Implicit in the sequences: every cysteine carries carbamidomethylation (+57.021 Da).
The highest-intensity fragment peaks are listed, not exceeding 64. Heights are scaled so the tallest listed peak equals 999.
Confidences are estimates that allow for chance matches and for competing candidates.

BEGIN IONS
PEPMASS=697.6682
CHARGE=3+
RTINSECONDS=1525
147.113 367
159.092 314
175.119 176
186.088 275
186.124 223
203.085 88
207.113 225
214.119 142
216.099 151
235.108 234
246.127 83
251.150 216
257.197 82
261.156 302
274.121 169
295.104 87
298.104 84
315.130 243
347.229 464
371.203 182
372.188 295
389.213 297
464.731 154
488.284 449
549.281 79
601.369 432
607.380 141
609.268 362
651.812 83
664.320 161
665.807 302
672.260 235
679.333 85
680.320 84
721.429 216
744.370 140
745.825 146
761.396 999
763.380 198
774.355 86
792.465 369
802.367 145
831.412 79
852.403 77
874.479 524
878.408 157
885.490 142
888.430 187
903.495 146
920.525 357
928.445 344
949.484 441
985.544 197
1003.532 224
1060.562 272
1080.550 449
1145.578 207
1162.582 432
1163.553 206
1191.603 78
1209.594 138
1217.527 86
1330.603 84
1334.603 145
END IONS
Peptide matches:
#1 KKPEGSWDCELCLVQNK	high
Elemental formula: C89H143N25O29S2; Monoisotopic mass: 2089.9925 Da; From protein: Nuclear pore complex protein Nup153 (NUP153, P49790); Taxon: Homo sapiens; Order taken from the database: P3-D8
Peak identities: 761.396 is y6, 874.479 is y7, 488.284 is y4, 601.369 is y5, 147.113 is y1, 609.268 is b10(2+), 928.445 is b8, 159.092 is W immonium, 261.156 is y2, 665.807 is b11(2+), 389.213 is y3, 372.188 is y3-NH3, 672.260 is int PEGSWD, 1003.532 is y8, 1163.553 is y9, 371.203 is y3-H2O, 274.121 is int SW, 464.731 is b8(2+), 745.825 is b12(2+), 802.367 is b13(2+), 744.370 is y6-NH3, 1217.527 is b10, 1330.603 is b11, 257.197 is b2
Probably mixed in: ANECQANFISIK/2 at m/z 697.84, with 186.088 is b2, 315.130 is b3, 347.229 is y3, 607.380 is y5, 721.429 is y6, 792.465 is y7, 920.525 is y8, 1080.550 is y9, 1209.594 is y10

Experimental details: Sampled organism(s): Homo sapiens. Frag. method: HCD.